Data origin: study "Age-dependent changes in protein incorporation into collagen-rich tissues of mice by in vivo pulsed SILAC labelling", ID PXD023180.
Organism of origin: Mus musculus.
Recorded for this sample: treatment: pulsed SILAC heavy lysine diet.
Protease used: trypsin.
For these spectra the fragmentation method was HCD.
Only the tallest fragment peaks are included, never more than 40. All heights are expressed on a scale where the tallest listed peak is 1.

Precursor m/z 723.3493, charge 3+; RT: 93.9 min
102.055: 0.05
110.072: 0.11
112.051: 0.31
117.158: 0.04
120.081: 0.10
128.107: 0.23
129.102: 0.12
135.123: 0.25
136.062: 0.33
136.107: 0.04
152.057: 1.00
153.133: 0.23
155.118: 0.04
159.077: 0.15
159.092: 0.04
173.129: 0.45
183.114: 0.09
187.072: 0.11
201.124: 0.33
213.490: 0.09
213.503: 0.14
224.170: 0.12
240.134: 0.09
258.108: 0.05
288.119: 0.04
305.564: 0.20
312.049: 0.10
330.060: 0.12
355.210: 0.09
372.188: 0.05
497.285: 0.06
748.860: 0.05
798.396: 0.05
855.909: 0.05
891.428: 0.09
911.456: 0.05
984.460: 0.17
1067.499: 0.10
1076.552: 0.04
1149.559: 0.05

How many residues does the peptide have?
The peptide has 21 residues.

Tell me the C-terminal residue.
Lysine (K)

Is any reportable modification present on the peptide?
Yes, the following: a heavy SILAC label on K21.

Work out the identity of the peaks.
y1 +K(+6.02) = 153.133 | y2 +A = 224.170 | y3 +M = 355.210 | y5 +AA = 497.285 | y9 = 911.456 | y11 +TH = 1149.559 | y14 2+ +EFA = 748.860 | y15 2+ +V = 798.396 | y16 2+ +D = 855.909 | y17 2+ +A = 891.428 | y19 2+ +GE = 984.460 | b2 +VT = 201.124 | y1-H2O = 135.123 | y1-NH3 = 136.107 | b2-H2O = 183.114 | b3-H2O = 240.134 | a2 = 173.129 | int GEA = 258.108 | int TGE = 288.119 | imm. E = 102.055 | imm. H = 110.072 | imm. F = 120.081

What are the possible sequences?
VTGEADVEFATHEDAVAAMAK(+6.02)
Match probability: 99%

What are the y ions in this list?
y1, y2, y3, y5, y9, y11, y14, y15, y16, y17 and y19.

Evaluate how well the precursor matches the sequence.
Against the calculated m/z of 723.3472, the error is +2.9 ppm.

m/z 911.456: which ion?
Assignment for m/z 911.456: y9, i.e. the last 9 residues (EDAVAAMAK), charge 1+.